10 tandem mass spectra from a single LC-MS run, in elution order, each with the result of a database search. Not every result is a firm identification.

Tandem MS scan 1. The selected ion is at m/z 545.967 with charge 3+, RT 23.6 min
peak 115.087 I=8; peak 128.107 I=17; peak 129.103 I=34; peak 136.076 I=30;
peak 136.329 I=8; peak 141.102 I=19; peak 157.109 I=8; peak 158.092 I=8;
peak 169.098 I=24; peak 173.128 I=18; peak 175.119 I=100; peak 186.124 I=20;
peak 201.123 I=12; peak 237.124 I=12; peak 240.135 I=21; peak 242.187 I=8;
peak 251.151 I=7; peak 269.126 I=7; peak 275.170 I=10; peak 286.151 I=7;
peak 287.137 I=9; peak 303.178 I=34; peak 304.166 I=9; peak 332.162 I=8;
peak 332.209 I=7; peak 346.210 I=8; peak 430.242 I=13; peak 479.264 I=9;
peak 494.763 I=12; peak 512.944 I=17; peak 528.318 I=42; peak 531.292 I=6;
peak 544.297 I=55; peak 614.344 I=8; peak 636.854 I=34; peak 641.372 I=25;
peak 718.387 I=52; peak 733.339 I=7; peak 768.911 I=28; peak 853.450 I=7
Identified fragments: y1 (175.119), y2 (303.178), y4 (531.292), y7 2+ (430.242), y8 2+ (494.763), y9 2+ (544.297), y10 2+ (636.854), y11 2+ (718.387), y11 3+ (479.264), y12 2+ (768.911), y12 3+ (512.944), b2 (201.123), y1-H2O (157.109), y1-NH3 (158.092), y2-NH3 (286.151), a2 (173.128), immonium Y (136.076)
Best candidate: VTYK(cam)VEATRVEQR
Est. probability: 75%
Runners-up: something unlisted, probability 25%
Measured neutral mass: 1634.879 Da

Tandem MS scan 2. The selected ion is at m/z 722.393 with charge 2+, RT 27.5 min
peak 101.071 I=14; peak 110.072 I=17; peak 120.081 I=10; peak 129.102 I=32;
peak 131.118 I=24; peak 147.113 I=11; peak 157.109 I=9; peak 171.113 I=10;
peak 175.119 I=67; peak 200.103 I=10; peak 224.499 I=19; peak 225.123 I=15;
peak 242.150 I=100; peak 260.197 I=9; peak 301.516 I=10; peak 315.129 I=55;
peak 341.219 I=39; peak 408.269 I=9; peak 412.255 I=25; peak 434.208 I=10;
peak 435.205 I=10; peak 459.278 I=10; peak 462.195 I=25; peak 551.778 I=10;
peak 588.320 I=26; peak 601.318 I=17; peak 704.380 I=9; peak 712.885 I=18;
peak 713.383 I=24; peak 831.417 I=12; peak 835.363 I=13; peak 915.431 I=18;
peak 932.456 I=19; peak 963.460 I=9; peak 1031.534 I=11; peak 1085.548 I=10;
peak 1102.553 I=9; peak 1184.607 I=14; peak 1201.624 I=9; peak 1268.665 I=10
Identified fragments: y1 (175.119), y4 (459.278), y5 (588.320), y8 (831.417), y9 (932.456), y10 (1031.534), y11 (1102.553), y11 2+ (551.778), y12 (1201.624), y12 2+ (601.318), b2 (242.150), b3 (341.219), b4 (412.255), b13 (1268.665), y1-H2O (157.109), y9-NH3 (915.431), y11-NH3 (1085.548), y12-NH3 (1184.607), b2-NH3 (225.123), prec-H2O 2+ (712.885), prec-NH3 2+ (713.383), int. VA (171.113), immonium Q (101.071)
Best candidate: LQVAVTGADEAGRR selected as M+1
Est. probability: 99%
Measured neutral mass: 1442.771 Da (M+1 peak)

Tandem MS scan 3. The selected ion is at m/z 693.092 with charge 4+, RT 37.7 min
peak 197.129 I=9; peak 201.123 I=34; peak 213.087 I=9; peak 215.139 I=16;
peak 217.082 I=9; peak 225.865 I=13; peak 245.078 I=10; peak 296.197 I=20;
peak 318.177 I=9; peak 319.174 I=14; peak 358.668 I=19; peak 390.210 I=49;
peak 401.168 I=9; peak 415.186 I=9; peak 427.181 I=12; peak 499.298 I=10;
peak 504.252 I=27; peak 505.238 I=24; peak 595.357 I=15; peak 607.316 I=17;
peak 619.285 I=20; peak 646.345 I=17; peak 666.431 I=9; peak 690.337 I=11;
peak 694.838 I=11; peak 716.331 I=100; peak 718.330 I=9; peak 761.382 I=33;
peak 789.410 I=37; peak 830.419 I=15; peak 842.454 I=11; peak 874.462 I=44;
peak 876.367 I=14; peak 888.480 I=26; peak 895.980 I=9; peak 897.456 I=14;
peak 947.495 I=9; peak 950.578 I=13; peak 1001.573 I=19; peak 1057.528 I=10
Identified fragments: y3 (319.174), y4 (390.210), y5 (505.238), y6 (619.285), y7 (716.331), y7 2+ (358.668), y8 (876.367), b2 (201.123), b18 2+ (947.495), b3-H2O (296.197)
Best candidate: VTITDSAGKTVLTKDESFC(cam)PNN(deam)ASGR
Est. probability: 60%
Runners-up: VTITDSAGKTVLTKDESFC(cam)PN(deam)NASGR, probability 25%
Positional isomers that this scan does not fully resolve.
Measured neutral mass: 2768.339 Da

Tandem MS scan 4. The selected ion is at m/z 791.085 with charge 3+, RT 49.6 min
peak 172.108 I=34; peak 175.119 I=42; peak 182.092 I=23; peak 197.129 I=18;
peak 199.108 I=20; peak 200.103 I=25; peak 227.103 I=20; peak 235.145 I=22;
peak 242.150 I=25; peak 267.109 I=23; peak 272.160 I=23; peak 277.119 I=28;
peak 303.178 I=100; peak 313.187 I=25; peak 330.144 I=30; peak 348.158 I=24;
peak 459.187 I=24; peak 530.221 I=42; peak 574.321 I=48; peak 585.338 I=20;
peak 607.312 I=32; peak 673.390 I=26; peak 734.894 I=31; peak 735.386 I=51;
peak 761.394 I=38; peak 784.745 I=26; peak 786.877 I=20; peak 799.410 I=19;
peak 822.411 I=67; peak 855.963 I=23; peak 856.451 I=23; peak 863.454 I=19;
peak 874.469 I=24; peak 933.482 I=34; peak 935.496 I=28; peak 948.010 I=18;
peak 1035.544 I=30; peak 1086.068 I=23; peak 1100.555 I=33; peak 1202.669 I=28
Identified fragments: y6 (574.321), y7 (673.390), y13 (1202.669), y15 2+ (734.894), y16 2+ (799.410), y17 2+ (855.963), y19 2+ (948.010), y21 2+ (1086.068), b2 (200.103), b2-H2O (182.092), b3-NH3 (330.144), b4-NH3 (459.187), b5-NH3 (530.221), a2 (172.108), prec-H2O 3+ (784.745), int. GLA (242.150), int. AFE (348.158)
Best candidate: QAFEALLEHESGGSKLVGGLAEK selected as M+1
Est. probability: 90%
Measured neutral mass: 2370.233 Da (M+1 peak)

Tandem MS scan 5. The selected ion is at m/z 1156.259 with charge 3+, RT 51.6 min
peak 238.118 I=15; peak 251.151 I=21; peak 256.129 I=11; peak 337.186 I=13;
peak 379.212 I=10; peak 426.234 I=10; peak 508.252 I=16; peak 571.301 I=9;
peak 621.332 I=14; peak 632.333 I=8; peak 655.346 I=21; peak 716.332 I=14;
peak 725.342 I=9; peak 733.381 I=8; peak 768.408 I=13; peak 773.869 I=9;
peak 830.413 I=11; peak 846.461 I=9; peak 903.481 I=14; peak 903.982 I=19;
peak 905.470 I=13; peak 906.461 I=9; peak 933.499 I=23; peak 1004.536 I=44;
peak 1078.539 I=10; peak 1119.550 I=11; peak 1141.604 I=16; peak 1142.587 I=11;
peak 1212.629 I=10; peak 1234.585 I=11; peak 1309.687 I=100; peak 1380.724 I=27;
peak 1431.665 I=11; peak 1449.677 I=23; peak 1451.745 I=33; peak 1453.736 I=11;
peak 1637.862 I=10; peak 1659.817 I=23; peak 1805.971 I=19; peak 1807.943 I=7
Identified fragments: y6 (632.333), y7 (733.381), y8 (846.461), y9 (933.499), y11 (1141.604), y11 2+ (571.301), y12 (1212.629), y13 (1309.687), y13 2+ (655.346), y14 (1380.724), y15 (1451.745), y17 (1637.862), y19 (1805.971), y19 2+ (903.481), b2 (251.151), b3 (379.212), b4 (508.252), b5 (621.332), b6 (768.408), b7 (905.470), b8 (1004.536), b9 (1119.550), b10 (1234.585), b13 (1449.677), b13 2+ (725.342), b14 2+ (773.869), b15 (1659.817), b15 2+ (830.413), b21 2+ (1078.539), b13-H2O (1431.665), b13-H2O 2+ (716.332), int. SAP-H2O (238.118), int. SAP (256.129), int. PASVA (426.234), y19 2+ iso1 (903.982)
Best candidate: IHQEIFHVDDGSAPLPASVAAPAHASLTATLDGR selected as M+2
Est. probability: 99%
Protein: Phenylacetic acid degradation NADH oxidoreductase (paaE, Q700Z0)
Measured neutral mass: 3465.755 Da (M+2 peak)

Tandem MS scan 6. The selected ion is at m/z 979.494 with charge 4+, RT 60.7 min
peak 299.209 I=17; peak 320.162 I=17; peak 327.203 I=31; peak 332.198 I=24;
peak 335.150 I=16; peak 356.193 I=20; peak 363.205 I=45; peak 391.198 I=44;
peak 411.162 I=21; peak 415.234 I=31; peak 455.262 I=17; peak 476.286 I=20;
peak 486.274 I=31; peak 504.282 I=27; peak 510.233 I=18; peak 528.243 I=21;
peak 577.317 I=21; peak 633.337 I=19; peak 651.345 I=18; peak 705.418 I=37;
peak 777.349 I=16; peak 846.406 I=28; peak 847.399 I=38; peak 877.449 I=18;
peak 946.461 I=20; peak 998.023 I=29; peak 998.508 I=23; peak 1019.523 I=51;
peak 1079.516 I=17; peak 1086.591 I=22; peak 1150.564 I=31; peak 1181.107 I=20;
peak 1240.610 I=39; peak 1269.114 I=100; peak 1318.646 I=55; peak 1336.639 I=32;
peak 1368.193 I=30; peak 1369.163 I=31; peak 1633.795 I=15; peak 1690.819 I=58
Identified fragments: y5 (577.317), y6 (705.418), y8 (877.449), y11 (1150.564), y12 (1336.639), y15 (1633.795), y16 (1690.819), y19 2+ (1019.523), y23 2+ (1240.610), y24 2+ (1269.114), y24 3+ (846.406), y25 2+ (1318.646), y26 2+ (1368.193), b4 (391.198), b5 (504.282), b6 (651.345), b12 (1079.516), b5-H2O (486.274), b6-H2O (633.337), a4 (363.205), a5 (476.286), int. TAF (320.162), int. GAVV (327.203), int. AFL (332.198)
Best candidate: ATAFLFGDGAGAVVVGPSEEPHIGPTVWGSEGDKSETIK selected as M+2
Est. probability: 90%
Protein: Beta-ketoacyl-[acyl-carrier-protein] synthase III (fabH, A0ABY6I4M9)
Measured neutral mass: 3913.947 Da (M+2 peak)

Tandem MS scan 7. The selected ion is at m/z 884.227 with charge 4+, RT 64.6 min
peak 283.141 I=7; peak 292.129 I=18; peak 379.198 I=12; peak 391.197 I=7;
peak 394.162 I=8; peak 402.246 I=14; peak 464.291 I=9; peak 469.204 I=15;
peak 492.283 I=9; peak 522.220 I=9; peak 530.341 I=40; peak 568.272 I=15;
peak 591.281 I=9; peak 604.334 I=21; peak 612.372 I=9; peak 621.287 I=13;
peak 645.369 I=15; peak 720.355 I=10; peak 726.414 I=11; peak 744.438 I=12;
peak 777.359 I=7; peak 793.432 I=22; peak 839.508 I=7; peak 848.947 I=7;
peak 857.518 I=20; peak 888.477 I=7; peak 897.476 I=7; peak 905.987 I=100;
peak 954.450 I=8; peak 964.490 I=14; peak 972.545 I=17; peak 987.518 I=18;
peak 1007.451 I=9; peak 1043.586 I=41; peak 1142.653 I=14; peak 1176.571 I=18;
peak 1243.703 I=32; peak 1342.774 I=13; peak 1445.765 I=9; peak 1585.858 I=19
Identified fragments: y4 (402.246), y5 (530.341), y6 (645.369), y7 (744.438), y8 (857.518), y9 (972.545), y10 (1043.586), y11 (1142.653), y12 (1243.703), y13 (1342.774), y16 (1585.858), y16 2+ (793.432), b3 (394.162), b4 (522.220), b5 (621.287), b6 (720.355), b13 (1445.765), y8-H2O (839.508), y17-H2O 2+ (848.947), y18-H2O 2+ (897.476), int. YQ (292.129), int. YQV (391.197)
Best candidate: TEYQVVNLDKLAALYPEGGEVTVADLVDKGAVR selected as M+1
Est. probability: 90%
Protein: Large ribosomal subunit protein uL15 (rplO, A0ABY6IAZ9)
Measured neutral mass: 3532.879 Da (M+1 peak)

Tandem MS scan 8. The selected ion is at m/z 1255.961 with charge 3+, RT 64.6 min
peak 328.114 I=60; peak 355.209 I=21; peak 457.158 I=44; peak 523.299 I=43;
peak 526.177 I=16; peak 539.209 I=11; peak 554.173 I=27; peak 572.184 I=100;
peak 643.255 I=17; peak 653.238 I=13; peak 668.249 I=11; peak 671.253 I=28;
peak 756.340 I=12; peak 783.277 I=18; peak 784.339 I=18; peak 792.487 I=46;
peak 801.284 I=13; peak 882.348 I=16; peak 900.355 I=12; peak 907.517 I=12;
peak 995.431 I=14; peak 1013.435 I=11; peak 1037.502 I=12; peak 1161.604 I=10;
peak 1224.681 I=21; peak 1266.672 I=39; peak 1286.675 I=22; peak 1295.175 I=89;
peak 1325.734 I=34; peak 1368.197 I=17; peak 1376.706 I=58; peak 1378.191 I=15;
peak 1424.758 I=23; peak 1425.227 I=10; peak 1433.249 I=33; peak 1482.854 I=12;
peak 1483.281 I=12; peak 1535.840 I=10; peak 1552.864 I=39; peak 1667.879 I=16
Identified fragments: y3 (355.209), y5 (523.299), y7 (792.487), y8 (907.517), y11 (1224.681), y12 (1325.734), y14 (1552.864), y15 (1667.879), y21 2+ (1161.604), y23 2+ (1266.672), y24 2+ (1295.175), y25 2+ (1376.706), y26 2+ (1433.249), b8 (801.284), b9 (900.355), b10 (1013.435), y14-NH3 (1535.840), y24-NH3 2+ (1286.675), y25-NH3 2+ (1368.197), y26-NH3 2+ (1424.758), b6-H2O (539.209), b7-H2O (668.249), b8-H2O (783.277), b9-H2O (882.348), b10-H2O (995.431), int. PDD (328.114), int. PDDE (457.158), int. PDDED (572.184), int. PDDEDV (671.253)
Best candidate: TGAPDDEDVLYGPLNNANQLDQVTGFIDRLPAHAK selected as M+1
Est. probability: 90%
Protein: Gamma-aminobutyraldehyde dehydrogenase (OGH68_26705, A0ABY6ICG6)
Measured neutral mass: 3764.861 Da (M+1 peak)

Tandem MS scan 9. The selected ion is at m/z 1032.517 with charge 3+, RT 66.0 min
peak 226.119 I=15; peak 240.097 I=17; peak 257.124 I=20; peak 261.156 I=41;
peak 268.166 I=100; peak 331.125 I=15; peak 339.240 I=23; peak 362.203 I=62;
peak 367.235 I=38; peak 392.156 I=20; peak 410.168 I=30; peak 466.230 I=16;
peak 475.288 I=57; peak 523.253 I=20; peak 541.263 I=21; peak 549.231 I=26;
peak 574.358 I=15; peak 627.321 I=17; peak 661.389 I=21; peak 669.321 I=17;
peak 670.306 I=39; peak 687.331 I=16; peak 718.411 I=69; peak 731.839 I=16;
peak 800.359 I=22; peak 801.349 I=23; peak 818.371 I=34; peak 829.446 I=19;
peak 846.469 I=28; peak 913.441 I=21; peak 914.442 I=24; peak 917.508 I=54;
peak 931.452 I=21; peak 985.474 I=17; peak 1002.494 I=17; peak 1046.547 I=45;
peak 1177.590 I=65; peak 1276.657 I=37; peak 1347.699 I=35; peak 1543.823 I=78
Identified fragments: y2 (261.156), y3 (362.203), y4 (475.288), y5 (574.358), y6 (661.389), y7 (718.411), y8 (846.469), y9 (917.508), y10 (1046.547), y11 (1177.590), y12 (1276.657), y13 (1347.699), y15 (1543.823), b2 (257.124), b6 (687.331), b7 (818.371), b8 (931.452), b9 (1002.494), y8-NH3 (829.446), b2-NH3 (240.097), b5-NH3 (541.263), b6-H2O (669.321), b6-NH3 (670.306), b7-H2O (800.359), b7-NH3 (801.349), b8-H2O (913.441), b9-NH3 (985.474), int. APV (268.166), int. SEN (331.125), int. PVAV (367.235), int. PVAVME (627.321), b8-H2O iso1 (914.442)
Best candidate: QQSTLEMIASENFAPVAVMEAQGSVLTNK selected as M+2
Est. probability: 95%
Protein: Serine hydroxymethyltransferase (glyA, A0ABY6IGY8)
Measured neutral mass: 3094.529 Da (M+2 peak)

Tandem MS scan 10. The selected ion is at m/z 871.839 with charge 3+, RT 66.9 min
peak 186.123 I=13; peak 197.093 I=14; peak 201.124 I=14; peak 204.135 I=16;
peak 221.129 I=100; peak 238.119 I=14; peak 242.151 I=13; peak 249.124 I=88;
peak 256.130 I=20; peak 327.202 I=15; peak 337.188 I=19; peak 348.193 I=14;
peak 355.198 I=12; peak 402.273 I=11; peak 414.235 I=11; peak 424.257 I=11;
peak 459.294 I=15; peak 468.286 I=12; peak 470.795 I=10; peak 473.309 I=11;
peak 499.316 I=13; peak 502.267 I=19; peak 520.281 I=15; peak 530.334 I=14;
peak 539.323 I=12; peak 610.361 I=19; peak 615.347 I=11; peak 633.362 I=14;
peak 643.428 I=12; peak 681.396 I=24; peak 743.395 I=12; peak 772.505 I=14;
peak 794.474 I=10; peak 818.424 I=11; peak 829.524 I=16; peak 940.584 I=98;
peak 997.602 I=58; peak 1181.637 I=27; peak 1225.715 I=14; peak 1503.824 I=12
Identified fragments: y4 (402.273), y5 (473.309), y8 (772.505), y10 (940.584), y10 2+ (470.795), y13 (1225.715), b2 (249.124), b3 (348.193), b5 (520.281), b6 (633.362), b13 (1503.824), b5-H2O (502.267), b6-H2O (615.347), a2 (221.129), int. VT (201.124), int. PAS-H2O (238.119), int. LQ (242.151), int. PAS (256.130), int. LAAA (327.202), int. PASV (355.198), int. K(cam)LD (414.235), int. PASVL (468.286), int. PASVLA (539.323)
Best candidate: TFVTALQLDTK(cam)LDGIPASVLAAALK
Est. probability: 30%
Runners-up: TFVTALQLD(cam)TKLDGIPASVLAAALK, probability 5%; something unlisted, probability 65%
Positional isomers that this scan does not fully resolve.
Measured neutral mass: 2612.495 Da

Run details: Organism of origin: Streptomyces peucetius subsp. caesius. Proteins were cut into peptides with trypsin. Instrument and fragmentation method: Q Exactive HF, HCD.